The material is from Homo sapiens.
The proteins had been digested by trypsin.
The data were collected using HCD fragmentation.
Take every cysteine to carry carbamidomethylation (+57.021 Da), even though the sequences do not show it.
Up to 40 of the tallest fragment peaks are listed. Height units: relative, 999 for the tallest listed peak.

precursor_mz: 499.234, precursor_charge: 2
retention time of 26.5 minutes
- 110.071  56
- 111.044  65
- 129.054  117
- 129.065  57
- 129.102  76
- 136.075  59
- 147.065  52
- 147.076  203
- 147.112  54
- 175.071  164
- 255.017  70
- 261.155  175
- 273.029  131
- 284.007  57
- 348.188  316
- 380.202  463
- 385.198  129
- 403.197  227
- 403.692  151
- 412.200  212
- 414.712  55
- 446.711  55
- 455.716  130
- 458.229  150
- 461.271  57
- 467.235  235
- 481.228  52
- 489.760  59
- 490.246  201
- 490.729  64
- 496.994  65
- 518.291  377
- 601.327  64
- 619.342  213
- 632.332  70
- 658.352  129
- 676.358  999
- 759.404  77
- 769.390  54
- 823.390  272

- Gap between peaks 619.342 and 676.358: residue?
  Observed difference: 57.016. Matching residue: glycine (G). Residue mass: 57.021.

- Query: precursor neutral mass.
  996.453 Da = 2 × (m/z − 1.00728).

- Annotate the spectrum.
  y1-H2O (129.102), a2 (147.076), y1 (147.112), b2 (175.071), y3 (261.155), y4 (348.188), y9-CH4SO(2+) (380.202), y9-H2O(2+) (403.197), y9-NH3(2+) (403.692), y9(2+) (412.200), y10-H2O(2+) (446.711), y10(2+) (455.716), y5 (461.271), precursor-CH4SO(2+) (467.235), y6 (518.291), y7-H2O (601.327), y7 (619.342), y8-H2O (658.352), y8 (676.358), y9 (823.390)

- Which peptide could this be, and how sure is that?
  SSM(+15.99)GTGLSGGK
ID confidence: 99%